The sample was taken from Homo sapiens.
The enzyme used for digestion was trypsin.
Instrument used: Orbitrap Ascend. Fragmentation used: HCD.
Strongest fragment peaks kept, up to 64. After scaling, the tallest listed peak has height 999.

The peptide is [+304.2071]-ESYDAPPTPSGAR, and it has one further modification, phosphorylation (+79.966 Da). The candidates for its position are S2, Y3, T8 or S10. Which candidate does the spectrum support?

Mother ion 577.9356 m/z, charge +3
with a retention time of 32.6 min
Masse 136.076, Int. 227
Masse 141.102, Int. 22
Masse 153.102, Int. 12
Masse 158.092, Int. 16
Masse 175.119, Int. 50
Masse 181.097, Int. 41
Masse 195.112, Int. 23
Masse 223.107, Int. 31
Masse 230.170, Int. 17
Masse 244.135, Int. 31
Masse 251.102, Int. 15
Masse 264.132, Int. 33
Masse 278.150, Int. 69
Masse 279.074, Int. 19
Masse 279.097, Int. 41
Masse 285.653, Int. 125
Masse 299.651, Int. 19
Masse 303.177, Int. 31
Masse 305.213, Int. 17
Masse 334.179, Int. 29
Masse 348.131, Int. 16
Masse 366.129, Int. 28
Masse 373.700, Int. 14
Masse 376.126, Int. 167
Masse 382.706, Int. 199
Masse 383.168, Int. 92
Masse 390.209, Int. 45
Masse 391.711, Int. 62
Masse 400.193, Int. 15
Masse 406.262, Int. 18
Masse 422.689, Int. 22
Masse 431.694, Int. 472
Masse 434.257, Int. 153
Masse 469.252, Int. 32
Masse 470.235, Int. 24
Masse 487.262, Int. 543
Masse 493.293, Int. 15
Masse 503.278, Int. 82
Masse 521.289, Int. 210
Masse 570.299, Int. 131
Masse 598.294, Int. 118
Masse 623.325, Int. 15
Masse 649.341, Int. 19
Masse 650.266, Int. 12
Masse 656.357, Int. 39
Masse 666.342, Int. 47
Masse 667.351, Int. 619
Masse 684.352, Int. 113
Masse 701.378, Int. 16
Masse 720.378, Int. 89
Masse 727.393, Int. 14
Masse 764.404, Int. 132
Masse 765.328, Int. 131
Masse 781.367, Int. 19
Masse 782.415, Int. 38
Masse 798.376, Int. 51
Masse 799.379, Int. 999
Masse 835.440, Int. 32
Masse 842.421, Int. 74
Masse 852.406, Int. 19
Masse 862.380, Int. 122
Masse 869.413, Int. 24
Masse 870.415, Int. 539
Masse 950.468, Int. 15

Site assignment: T8 ([+304.2071]-ESYDAPPT[+79.9663]PSGAR). There is a fit between y5++ at 244.135, y4 at 390.209 and y5 at 487.262 and T8, and none between y5++ at 244.135, y4 at 390.209 and y5 at 487.262 and S10. Modification at T8 explains y8++ at 431.694, b4 at 799.379 and b5 at 870.415; modification at Y3 does not. A fit to y8++ at 431.694, b4 at 799.379 and b5 at 870.415 is obtained with T8 and not with S2.

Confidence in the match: 99%
Interpreted peaks: 175.12 y1, 303.18 y3, 390.21 y4, 487.26 y5, 244.14 y5++, 765.33 y7, 383.17 y7++, 862.38 y8, 431.69 y8++, 434.26 b1, 521.29 b2, 684.35 b3, 799.38 b4, 870.42 b5, 158.09 y1-NH3, 469.25 y5-H2O, 470.24 y5-NH3, 570.30 y6-H3PO4, 650.27 y6-H2O, 285.65 y6-H3PO4++, 667.35 y7-H3PO4, 334.18 y7-H3PO4++, 764.40 y8-H3PO4, 382.71 y8-H3PO4++, 422.69 y8-H2O++, 835.44 y9-H3PO4, 950.47 y10-H3PO4, 503.28 b2-H2O, 666.34 b3-H2O, 781.37 b4-H2O, 852.41 b5-H2O, 406.26 a1, 493.29 a2, 656.36 a3, 842.42 a5, 195.11 int. PP, 223.11 int. SY-CO, 251.10 int. SY, 279.07 int. PT[+79.9663], 279.10 int. YD, 366.13 int. SYD, 376.13 int. PPT[+79.9663], 136.08 immonium Y, 305.21 whole tag